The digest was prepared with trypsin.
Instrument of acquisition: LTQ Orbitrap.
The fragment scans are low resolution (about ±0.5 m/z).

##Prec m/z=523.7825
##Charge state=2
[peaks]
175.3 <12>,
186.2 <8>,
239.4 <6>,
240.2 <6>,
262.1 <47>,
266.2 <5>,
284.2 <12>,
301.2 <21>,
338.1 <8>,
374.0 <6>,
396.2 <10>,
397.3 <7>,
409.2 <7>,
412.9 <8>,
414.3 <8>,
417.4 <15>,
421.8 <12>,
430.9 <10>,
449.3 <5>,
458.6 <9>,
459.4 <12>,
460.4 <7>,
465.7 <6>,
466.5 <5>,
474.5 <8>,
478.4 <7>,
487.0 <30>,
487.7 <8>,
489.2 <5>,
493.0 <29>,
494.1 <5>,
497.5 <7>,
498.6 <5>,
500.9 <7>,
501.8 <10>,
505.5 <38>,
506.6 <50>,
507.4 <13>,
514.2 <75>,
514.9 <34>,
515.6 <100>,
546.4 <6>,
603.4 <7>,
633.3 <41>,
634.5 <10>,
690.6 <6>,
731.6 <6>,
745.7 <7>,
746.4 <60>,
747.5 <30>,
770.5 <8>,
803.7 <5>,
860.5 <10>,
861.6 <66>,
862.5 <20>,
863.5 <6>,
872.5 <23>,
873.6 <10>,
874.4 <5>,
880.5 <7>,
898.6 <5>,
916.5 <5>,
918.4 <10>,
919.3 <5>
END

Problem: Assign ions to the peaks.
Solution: y1 at 175.3, y3 at 417.4, y4 at 546.4, y5 at 633.3, y6 at 746.4, y7 at 861.6, b1 at 186.2, b2 at 301.2, b3 at 414.3, b7 at 872.5, b2-NH3 at 284.2, b3-H2O at 396.2, p-H2O++ at 514.9, y6 isotope at 747.5, y7 isotope at 862.5, b7 isotope at 873.6

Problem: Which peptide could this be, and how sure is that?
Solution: (cam)-KDISENKR
Chance of being right: 0.90
Not ruled out: none found

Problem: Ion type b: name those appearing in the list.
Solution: b1, b2, b3 and b7.

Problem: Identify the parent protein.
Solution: Heat shock cognate 71 kDa protein (Hspa8, P63017), residues 251 to 258.

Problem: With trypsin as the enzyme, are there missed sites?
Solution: Missed cleavages: 2; C-terminal to K1 and K7.